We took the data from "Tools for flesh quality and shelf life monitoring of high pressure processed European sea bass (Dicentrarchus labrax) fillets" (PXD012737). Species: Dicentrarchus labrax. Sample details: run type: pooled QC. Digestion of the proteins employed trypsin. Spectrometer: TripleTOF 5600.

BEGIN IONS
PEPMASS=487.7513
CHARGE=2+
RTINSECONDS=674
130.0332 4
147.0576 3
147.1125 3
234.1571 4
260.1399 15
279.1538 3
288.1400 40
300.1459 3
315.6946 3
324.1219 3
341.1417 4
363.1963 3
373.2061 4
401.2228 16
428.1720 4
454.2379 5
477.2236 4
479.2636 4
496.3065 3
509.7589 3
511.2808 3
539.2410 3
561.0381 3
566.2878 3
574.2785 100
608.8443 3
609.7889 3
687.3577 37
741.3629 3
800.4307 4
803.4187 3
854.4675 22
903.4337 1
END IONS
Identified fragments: 147.06: a(1); 147.11: y(1); 260.14: a(2); 288.14: b(2); 401.22: b(3); 477.22: y(4); 574.28: y(5); 687.36: y(6); 741.36: b(6)
Sequences that fit:
#1 C(+71.04)LIPNESK: 70%
#2 C(+71.04)ILPNESK: 20%
Observed mass: 973.488 Da